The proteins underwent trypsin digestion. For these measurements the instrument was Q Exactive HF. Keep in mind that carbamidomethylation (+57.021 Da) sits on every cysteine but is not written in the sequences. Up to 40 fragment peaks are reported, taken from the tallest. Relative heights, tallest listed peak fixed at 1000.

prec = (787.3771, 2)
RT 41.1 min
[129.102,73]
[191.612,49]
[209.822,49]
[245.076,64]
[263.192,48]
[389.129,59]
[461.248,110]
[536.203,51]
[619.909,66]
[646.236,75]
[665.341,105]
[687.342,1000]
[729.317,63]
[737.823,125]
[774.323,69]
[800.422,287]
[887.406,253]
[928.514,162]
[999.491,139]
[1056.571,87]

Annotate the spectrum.
461.248 = y4 | 687.342 = y6 +PE | 800.422 = y7 +I | 928.514 = y8 +K | 1056.571 = y9 +Q | 665.341 = y12^2 +GSE | 245.076 = b2 +DE | 389.129 = b4 +GS | 646.236 = b6 +EQ | 774.323 = b7 +K | 887.406 = b8 +I

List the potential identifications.
DEGSEQKIPEATNR (confidence 99%)

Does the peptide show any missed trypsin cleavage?
Missed cleavage count: 1; located after K7.